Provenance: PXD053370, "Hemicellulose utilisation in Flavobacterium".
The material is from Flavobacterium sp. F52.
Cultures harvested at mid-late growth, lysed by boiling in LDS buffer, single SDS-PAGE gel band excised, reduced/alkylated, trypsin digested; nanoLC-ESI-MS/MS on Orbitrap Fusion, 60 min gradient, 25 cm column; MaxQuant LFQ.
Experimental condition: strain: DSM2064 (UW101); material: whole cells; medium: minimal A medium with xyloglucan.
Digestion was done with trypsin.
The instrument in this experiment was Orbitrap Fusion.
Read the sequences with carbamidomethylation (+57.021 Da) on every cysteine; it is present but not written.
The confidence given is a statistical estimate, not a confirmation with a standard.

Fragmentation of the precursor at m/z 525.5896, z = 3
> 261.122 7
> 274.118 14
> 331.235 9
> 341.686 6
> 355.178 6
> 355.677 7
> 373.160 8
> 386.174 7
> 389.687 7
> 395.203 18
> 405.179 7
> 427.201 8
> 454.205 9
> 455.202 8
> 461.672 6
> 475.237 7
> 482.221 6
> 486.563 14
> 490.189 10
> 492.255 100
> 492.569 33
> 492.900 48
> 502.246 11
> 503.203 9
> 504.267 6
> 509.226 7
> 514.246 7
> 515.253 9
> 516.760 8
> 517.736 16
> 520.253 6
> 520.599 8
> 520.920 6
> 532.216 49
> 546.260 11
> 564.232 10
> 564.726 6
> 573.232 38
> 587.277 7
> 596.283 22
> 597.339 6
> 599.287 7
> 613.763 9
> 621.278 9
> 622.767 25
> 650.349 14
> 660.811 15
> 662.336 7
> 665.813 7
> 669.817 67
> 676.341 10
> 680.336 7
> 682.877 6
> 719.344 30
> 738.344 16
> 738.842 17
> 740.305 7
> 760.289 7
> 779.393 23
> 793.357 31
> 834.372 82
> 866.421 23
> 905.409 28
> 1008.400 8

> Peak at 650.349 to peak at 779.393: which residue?
They sit 129.044 apart, and that matches glutamate (E) (residue mass 129.043).

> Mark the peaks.
y3 +LAK = 331.235; y6 +FGD = 650.349; y7 +E = 779.393; y8 +S = 866.421; y9²⁺ +H = 502.246; y11²⁺ +TS = 596.283; y12²⁺ +F = 669.817; y13²⁺ +H = 738.344; y13³⁺ = 492.569; b6²⁺ = 355.178; b11²⁺ = 622.767; y11-H2O²⁺ = 587.277; y12-H2O²⁺ = 660.811; b7-H2O²⁺ = 389.687; b8-H2O²⁺ = 454.205; b11-H2O²⁺ = 613.763; y13³⁺+i = 492.900; y13²⁺+i = 738.842

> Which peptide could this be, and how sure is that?
VHFTSHSEFGDLAK
Confidence: secure
Other contenders: none